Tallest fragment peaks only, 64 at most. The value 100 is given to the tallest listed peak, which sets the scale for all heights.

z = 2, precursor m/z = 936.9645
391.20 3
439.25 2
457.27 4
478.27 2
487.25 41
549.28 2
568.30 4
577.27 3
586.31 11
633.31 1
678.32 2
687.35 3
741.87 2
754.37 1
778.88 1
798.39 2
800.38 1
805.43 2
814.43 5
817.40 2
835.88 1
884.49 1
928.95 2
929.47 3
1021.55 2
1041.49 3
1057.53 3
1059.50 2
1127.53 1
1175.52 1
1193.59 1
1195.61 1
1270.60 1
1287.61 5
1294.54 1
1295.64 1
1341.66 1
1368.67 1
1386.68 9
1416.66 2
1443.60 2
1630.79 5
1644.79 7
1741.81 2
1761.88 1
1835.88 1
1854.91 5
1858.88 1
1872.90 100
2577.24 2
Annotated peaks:
487.25	y4
586.31	b4
1386.68	b11
814.43	y7
1630.79	y13
1287.61	b10
568.30	b4-18
457.27	b3
1057.53	y9
687.35	b5
1041.49	b8-18
1059.50	b8
439.25	b3-18
1416.66	y12
798.39	b6-18
1368.67	b11-18
Sequences that fit:
  ELK(hib)ETEGWDIVPENK	90%
Formula: C83H129N19O30 | Monoisotopic mass: 1871.9153 Da | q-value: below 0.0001 | Observed mass: 1871.914 Da | Residues the ladder does not order: E1-L2, G7-W8, D9-I10, P12-K15

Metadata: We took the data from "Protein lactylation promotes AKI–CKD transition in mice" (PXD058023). In terms of species, the sample is from Mus musculus. Sample conditions: material: kidney. Digestion was done with trypsin. Spectra were acquired on timsTOF Pro. Fragment m/z values are singly charged equivalents where a charge could be assigned, and as recorded otherwise.